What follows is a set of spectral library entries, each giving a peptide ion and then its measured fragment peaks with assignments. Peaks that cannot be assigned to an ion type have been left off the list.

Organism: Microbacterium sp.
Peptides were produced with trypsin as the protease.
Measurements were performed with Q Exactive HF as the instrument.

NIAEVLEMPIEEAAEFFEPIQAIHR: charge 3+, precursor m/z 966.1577
| 200.139 | 1000 | a2
| 201.087 | 164 | int AE
| 211.108 | 34 | b2-NH3
| 211.144 | 46 | int PI
| 213.160 | 30 | int VL
| 228.135 | 717 | b2
| 243.134 | 102 | int LE
| 281.162 | 34 | b3-H2O
| 299.172 | 374 | b3
| 300.153 | 164 | int AEV
| 312.179 | 136 | y2
| 314.173 | 33 | int IAE
| 330.130 | 38 | int EEA
| 340.187 | 114 | int PIE
| 342.202 | 48 | int EVL
| 400.218 | 34 | a4
| 411.187 | 33 | b4-NH3
| 413.239 | 42 | int IAEV
| 428.214 | 339 | b4
| 469.230 | 138 | int PIEE
| 471.228 | 29 | int LEMP
| 496.299 | 47 | y4
| 527.284 | 142 | b5
| 540.267 | 47 | int PIEEA
| 624.354 | 91 | y5
| 640.368 | 38 | b6
| 834.496 | 489 | y7
| 963.543 | 205 | y8
| 1110.601 | 230 | b10
| 1257.679 | 232 | y10
| 1386.716 | 136 | y11
| 1457.748 | 184 | y12
| 1528.795 | 132 | y13
| 1657.829 | 130 | y14
| 1786.871 | 54 | b16
Confidence in the match: 99%

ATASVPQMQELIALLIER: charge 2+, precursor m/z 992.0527
| 155.082 | 246 | b2-H2O
| 173.092 | 361 | b2
| 175.120 | 227 | y1
| 226.119 | 915 | b3-H2O
| 304.165 | 186 | y2
| 313.151 | 852 | b4-H2O
| 331.163 | 297 | b4
| 402.238 | 67 | a5
| 412.218 | 308 | b5-H2O
| 417.246 | 86 | y3
| 430.233 | 63 | b5
| 485.216 | 88 | int PQMQ
| 530.333 | 182 | y4
| 714.457 | 232 | y6
| 827.539 | 83 | y7
| 940.619 | 164 | y8
| 1069.666 | 94 | y9
| 1197.713 | 103 | y10
| 1328.755 | 78 | y11
| 1553.880 | 1000 | y13
Confidence in the match: 99%

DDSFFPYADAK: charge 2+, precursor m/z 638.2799
| 120.081 | 1000 | Imm-F
| 129.102 | 98 | y1-H2O
| 130.087 | 47 | y1-NH3
| 136.076 | 71 | Imm-Y
| 147.113 | 68 | y1
| 203.067 | 282 | a2
| 207.113 | 251 | int SF-CO
| 218.150 | 185 | y2
| 231.061 | 596 | b2
| 235.108 | 98 | int SF
| 261.123 | 82 | int PY
| 290.099 | 52 | a3
| 300.083 | 541 | b3-H2O
| 318.094 | 358 | b3
| 332.163 | 76 | int PYA
| 333.178 | 166 | y3
| 404.215 | 162 | y4
| 447.186 | 267 | int PYAD
| 518.228 | 84 | int PYADA
| 567.282 | 53 | y5
| 664.331 | 957 | y6
| 811.402 | 457 | y7
| 958.471 | 70 | y8
| 1045.506 | 75 | y9
Confidence in the match: 99%

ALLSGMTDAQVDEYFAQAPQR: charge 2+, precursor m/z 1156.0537
| 175.119 | 197 | y1
| 185.129 | 366 | b2
| 400.229 | 1000 | y3
| 471.266 | 759 | y4
| 599.324 | 149 | y5
| 670.366 | 630 | y6
| 817.429 | 462 | y7
| 1109.538 | 176 | y9
| 1224.562 | 1000 | y10
| 1323.630 | 937 | y11
| 1451.695 | 430 | y12
| 1522.726 | 477 | y13
| 1637.746 | 438 | y14
| 1738.805 | 553 | y15
Confidence in the match: 99%

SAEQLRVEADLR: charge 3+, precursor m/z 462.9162
| 101.071 | 21 | Imm-Q
| 102.055 | 84 | Imm-E
| 112.088 | 41 | Imm-R-NH3
| 131.082 | 815 | a2
| 158.092 | 22 | y1-NH3
| 159.077 | 312 | b2
| 175.119 | 194 | y1
| 270.193 | 14 | y2-H2O
| 271.177 | 44 | y2-NH3
| 288.203 | 1000 | y2
| 474.272 | 17 | y4
| 603.310 | 20 | y5
| 684.369 | 44 | y6-H2O
| 702.375 | 16 | y6
Confidence in the match: 99%